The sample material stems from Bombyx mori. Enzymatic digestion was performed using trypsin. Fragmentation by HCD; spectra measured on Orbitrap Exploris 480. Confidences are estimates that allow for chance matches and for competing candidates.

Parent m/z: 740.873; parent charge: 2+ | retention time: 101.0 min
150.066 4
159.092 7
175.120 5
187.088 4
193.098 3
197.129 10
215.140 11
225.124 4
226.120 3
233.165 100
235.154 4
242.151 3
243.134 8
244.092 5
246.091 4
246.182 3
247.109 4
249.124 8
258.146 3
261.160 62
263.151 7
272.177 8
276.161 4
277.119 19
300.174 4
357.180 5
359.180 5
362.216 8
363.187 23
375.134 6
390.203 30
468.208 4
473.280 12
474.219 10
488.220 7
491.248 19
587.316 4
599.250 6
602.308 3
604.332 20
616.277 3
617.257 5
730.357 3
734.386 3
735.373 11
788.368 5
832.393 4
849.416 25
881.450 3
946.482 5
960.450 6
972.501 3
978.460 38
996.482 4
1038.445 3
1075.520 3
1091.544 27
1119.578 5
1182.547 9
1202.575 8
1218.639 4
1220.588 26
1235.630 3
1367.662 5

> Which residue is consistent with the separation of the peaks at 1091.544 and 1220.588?
Gap 129.044: glutamate (E), residue mass 129.043.

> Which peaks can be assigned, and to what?
215.140 [internal EI-CO]; 225.124 [internal EI-H2O]; 233.165 [a2+]; 242.151 [internal LQ]; 243.134 [internal EI]; 244.092 [internal EN]; 246.091 [internal NM]; 249.124 [internal FE-CO]; 258.146 [y2-H2O+]; 261.160 [b2+]; 277.119 [internal FE]; 357.180 [internal IEN]; 363.187 [y3+]; 375.134 [internal ENM]; 390.203 [b3+]; 474.219 [y4-NH3+]; 488.220 [internal IENM]; 491.248 [y4+]; 604.332 [y5+]; 735.373 [y6+]; 832.393 [y7-NH3+]; 849.416 [y7+]; 960.450 [y8-H2O+]; 978.460 [y8+]; 1091.544 [y9+]; 1202.575 [y10-H2O+]; 1220.588 [y10+]; 1367.662 [y11+]

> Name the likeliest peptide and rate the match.
LFEIENMLQSEK [99%]